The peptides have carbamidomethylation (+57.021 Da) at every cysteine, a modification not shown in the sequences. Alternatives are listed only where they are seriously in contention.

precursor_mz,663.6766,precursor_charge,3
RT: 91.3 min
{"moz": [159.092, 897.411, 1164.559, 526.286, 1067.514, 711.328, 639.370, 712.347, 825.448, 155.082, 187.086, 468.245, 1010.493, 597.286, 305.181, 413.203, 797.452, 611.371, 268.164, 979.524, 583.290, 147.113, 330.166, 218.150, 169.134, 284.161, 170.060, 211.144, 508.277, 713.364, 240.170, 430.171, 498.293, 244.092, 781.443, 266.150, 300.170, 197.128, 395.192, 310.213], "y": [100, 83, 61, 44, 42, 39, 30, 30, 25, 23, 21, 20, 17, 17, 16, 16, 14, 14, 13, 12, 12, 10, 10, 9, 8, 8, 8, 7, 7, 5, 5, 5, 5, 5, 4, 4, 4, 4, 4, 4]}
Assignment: LPVSELWPGLWNEYSAK
Confidence in the match: 99%
Calculated monoisotopic mass: 1988.0044 Da; Bonds covered: 14 of 16; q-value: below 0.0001; From protein: Uncharacterized protein (SMACR_08133, A0A8S8ZDZ7); Observed mass: 1988.008 Da; Residues whose order the peaks leave open: L1-P2, S4-E5
Peak labels: {"y1": 147.11, "PG internal": 155.08, "imm W": 159.09, "PV-CO internal": 169.13, "PV internal": 197.13, "b2": 211.14, "y2": 218.15, "NE internal": 244.09, "PVS-H2O internal": 266.15, "PGL internal": 268.16, "PVS internal": 284.16, "LW internal": 300.17, "y3": 305.18, "b3": 310.21, "SEL internal": 330.17, "PVSE internal": 413.20, "WNE internal": 430.17, "y4": 468.25, "a5": 498.29, "b5-H2O": 508.28, "b5": 526.29, "y5": 597.29, "a6": 611.37, "b6": 639.37, "y6": 711.33, "a7": 797.45, "b7": 825.45, "y7": 897.41, "b9": 979.52, "y8": 1010.49, "y9": 1067.51, "y10": 1164.56}

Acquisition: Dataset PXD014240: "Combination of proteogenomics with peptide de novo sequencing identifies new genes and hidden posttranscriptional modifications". Derived from Sordaria macrospora. Recorded for this sample: strain: R19027 (wild type); genotype: wild type; genome: PRJNA391581; material: mycelium; time: 7 days; medium: BMM liquid medium; method: trypsin digestion, pH 8. Digestion enzyme: trypsin.